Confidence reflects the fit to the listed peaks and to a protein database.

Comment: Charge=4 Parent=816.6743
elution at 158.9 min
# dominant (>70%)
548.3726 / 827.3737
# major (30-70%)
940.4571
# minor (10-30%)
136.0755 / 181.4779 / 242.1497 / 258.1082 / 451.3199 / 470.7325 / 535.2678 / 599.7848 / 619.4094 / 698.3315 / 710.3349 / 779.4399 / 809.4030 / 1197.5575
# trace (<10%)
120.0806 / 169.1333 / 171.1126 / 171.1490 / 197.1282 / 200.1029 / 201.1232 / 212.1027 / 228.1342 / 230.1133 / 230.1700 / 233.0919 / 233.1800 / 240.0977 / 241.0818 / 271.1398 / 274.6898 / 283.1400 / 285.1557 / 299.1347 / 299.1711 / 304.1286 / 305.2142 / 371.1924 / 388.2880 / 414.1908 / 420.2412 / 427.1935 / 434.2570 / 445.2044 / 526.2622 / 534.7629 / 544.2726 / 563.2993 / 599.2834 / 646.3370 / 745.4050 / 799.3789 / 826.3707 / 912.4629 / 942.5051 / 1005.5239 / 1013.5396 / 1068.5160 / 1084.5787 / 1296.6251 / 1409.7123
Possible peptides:
1. (tmtpro)-DDYELQEVIGSGATAVVQAAYC(cam)APK(tmtpro) 0.99
Precursor error: +0.1 ppm; Intensity explained: 72%; Cleavages seen: 16 of 24; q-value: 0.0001; Precursor neutral mass: 3262.668 Da
Peak labels:
827.3737: b_4
548.3726: y_2
940.4571: b_5
698.3315: b_3
535.2678: b_2
451.3199: y_1
1197.5575: b_7
258.1082: QE internal
619.4094: y_3
242.1497: LQ internal
136.0755: imm(Y)
779.4399: y_4
1068.5160: b_6
274.6898: y_2^2
1296.6251: b_8
371.1924: ELQ internal
305.2142: tag ion
799.3789: a_4
1013.5396: y_6
228.1342: VQ internal
420.2412: b_1
240.0977: QE-H2O internal
942.5051: y_5
912.4629: a_5
1084.5787: y_7
230.1133: GAT internal
299.1711: VQA internal
212.1027: GAT-H2O internal
200.1029: QA internal
271.1398: QAA internal
1409.7123: b_9
171.1126: IG internal

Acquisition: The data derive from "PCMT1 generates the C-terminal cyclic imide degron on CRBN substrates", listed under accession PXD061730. Species in the dataset: Homo sapiens and Mus musculus. Recorded for this sample: run type: fraction series; material: hippocampus; tmt channels: wild type and Crbn knockout mice (4 each); fraction: 14. The protein sample was treated with trypsin for digestion. Mass spectrometer Orbitrap Eclipse, fragmentation HCD.